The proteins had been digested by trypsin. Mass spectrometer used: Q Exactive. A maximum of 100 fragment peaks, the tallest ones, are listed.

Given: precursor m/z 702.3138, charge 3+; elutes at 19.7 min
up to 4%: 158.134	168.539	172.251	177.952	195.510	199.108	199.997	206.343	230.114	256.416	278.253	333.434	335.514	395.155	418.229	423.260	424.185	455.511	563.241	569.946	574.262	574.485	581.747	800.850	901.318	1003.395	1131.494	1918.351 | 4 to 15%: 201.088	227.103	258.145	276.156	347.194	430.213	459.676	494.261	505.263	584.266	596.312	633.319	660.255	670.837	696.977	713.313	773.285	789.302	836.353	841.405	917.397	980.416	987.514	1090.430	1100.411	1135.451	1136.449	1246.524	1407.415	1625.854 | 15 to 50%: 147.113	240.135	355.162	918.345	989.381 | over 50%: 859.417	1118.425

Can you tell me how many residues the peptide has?
Length: 19 residues.

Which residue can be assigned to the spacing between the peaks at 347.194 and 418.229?
Observed 71.035, residue mass 71.037, matched to alanine (A).

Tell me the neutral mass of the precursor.
Subtract 1.00728 from the m/z and multiply the result by 3: 2103.920 Da.

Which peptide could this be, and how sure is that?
{"N(deam)GDRSEEEAEKPEQSAAEK": "95%"}

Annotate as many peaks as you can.
y1	147.113
int PE-CO	199.108
int EA	201.088
int PE	227.103
int SAA	230.114
y2-H2O	258.145
y2	276.156
y3	347.194
int PEQ	355.162
b7++	395.155
y4	418.229
y8++	430.213
b8++	459.676
y9++	494.261
y5	505.263
int PEQSAA	584.266
y6	633.319
b6	660.255
b7	789.302
y8-H2O	841.405
y8	859.417
b8-NH3	901.318
b8	918.345
y9	987.514
b9	989.381
a10	1090.430
b10-H2O	1100.411
b10	1118.425
b11	1246.524